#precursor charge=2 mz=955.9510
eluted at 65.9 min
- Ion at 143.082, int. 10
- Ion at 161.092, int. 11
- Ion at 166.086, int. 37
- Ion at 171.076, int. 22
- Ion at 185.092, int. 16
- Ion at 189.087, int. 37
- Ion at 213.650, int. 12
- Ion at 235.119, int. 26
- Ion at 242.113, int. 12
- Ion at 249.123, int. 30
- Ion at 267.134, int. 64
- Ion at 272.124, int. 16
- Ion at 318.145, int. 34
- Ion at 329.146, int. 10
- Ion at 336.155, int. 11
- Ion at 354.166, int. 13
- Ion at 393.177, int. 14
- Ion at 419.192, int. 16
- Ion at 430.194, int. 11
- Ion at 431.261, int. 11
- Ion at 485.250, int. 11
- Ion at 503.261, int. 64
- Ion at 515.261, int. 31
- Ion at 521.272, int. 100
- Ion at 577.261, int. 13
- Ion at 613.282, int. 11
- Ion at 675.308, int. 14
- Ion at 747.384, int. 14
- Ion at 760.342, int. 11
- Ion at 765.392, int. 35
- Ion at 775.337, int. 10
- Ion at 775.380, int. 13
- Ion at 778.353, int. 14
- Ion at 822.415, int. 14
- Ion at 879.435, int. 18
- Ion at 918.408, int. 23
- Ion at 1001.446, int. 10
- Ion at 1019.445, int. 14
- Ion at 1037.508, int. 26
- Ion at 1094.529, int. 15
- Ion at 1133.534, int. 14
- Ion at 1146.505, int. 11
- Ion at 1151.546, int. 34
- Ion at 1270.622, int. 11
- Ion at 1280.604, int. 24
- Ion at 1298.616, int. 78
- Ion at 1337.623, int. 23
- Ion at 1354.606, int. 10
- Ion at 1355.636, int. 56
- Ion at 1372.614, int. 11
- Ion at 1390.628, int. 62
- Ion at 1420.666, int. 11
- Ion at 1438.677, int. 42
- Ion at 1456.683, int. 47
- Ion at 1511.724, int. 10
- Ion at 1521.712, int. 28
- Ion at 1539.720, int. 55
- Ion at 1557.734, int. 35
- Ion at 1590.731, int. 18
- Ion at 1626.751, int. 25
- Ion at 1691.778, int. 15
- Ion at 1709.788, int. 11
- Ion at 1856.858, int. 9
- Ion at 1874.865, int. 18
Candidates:
#1 KSFGTPFGGGTGGFGTTSTF	99%
Formula: C87H123N21O28; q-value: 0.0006; Protein's organism: Homo sapiens; Neutral mass: 1909.887 Da; Residues whose order the peaks leave open: K1-T5, P6-F7, G10-T11
Peaks accounted for: [(161.092, "int. TS-CO"), (166.086, "y1"), (171.076, "int. TS-H2O"), (189.087, "int. TS"), (249.123, "y2-H2O"), (267.134, "y2"), (336.155, "y3-H2O"), (354.166, "y3"), (393.177, "int. SFGT"), (503.261, "b5-H2O"), (521.272, "b5"), (613.282, "y6"), (747.384, "b7-H2O"), (765.392, "b7"), (822.415, "b8"), (879.435, "b9"), (1037.508, "b11"), (1094.529, "b12"), (1133.534, "b13-H2O"), (1146.505, "y13"), (1151.546, "b13"), (1270.622, "a14"), (1280.604, "b14-H2O"), (1298.616, "b14"), (1337.623, "b15-H2O"), (1355.636, "b15"), (1372.614, "y15-H2O"), (1390.628, "y15"), (1438.677, "b16-H2O"), (1456.683, "b16"), (1539.720, "b17-H2O"), (1557.734, "b17"), (1626.751, "b18-H2O")]

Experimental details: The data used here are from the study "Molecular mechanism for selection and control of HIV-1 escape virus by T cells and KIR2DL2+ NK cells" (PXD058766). Species listed for the study: Homo sapiens and Human immunodeficiency virus 1. Experimental condition: strain: CD4.221-C*12:02; material: B lymphoblastoid cells; treatment: HIV-1 NL4-3 PolV472A infection; genotype: virus Pol V472A mutant; time: 3 days post infection; extract: HLA class I peptides (W6/32 immunoprecipitation); fraction: even fraction pool. The peptides were analyzed without enzymatic digestion. Source instrument: Q Exactive HF.